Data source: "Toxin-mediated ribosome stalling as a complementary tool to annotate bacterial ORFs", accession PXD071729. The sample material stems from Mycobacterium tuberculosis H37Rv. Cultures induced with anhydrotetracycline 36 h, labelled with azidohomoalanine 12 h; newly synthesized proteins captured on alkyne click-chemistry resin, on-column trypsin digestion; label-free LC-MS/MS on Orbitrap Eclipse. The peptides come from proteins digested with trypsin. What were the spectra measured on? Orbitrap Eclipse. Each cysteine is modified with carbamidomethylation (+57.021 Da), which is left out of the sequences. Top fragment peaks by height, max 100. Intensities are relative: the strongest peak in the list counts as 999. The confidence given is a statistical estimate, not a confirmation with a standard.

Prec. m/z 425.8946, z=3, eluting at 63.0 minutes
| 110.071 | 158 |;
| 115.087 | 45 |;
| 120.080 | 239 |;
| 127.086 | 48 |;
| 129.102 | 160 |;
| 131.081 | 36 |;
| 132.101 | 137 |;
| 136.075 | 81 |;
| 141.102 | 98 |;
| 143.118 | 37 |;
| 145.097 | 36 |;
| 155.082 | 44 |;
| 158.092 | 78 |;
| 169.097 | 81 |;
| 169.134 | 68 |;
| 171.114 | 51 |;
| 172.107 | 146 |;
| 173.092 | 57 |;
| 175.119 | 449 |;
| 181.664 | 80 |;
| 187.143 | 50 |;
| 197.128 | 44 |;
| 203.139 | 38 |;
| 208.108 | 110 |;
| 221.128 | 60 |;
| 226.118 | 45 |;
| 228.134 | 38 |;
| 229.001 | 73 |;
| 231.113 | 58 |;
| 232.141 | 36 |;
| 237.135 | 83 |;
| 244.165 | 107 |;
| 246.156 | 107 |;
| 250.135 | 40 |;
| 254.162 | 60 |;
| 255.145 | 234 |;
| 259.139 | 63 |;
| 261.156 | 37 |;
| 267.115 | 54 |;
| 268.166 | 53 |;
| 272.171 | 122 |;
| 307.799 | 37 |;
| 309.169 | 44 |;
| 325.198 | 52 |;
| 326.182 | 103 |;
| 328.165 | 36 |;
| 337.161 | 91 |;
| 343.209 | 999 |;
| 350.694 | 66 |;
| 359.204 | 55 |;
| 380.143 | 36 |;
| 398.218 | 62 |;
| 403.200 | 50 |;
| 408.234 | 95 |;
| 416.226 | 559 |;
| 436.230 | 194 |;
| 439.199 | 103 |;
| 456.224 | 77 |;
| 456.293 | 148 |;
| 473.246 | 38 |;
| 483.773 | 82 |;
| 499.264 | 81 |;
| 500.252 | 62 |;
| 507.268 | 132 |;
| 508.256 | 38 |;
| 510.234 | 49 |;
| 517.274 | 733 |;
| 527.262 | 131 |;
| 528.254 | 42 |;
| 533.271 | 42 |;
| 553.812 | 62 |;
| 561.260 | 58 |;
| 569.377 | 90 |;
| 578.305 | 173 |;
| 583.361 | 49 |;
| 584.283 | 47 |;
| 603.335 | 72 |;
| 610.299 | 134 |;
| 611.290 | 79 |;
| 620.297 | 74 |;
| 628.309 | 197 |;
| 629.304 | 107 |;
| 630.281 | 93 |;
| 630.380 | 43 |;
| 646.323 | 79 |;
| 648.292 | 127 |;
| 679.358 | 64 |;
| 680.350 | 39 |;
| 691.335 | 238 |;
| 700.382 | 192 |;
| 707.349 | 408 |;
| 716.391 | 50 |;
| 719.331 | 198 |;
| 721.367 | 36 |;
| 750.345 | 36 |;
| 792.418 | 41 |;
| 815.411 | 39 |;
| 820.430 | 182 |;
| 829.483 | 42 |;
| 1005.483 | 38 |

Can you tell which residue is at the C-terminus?
R, that is, arginine.

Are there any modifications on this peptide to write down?
No, nothing to report.

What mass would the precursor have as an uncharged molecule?
Neutral mass: 1274.662 Da; formula: (m/z − 1.00728) × 3.

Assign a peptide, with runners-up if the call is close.
QPFTATITGSPR (99%)

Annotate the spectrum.
517.274 → y5
416.226 → y4
175.119 → y1
120.080 → immonium F
255.145 → y2-NH3
628.309 → b6-H2O
527.262 → b5-H2O
272.171 → y2
208.108 → b2-H2O
499.264 → y5-H2O
646.323 → b6
158.092 → y1-NH3
456.224 → b4-H2O
259.139 → y5^2+
500.252 → y5-NH3
398.218 → y4-H2O
254.162 → y2-H2O
359.204 → y3
226.118 → b2
250.135 → y5-H2O^2+
Another precursor seems to contribute: GAAHVAAELIPAR, 3+, precursor 425.91. Ions: y2 246.156, b4 337.161, y3 343.209, b5 436.230, y4 456.293, b6 507.268, y5 569.377, b7 578.305, b8 707.349, b9 820.430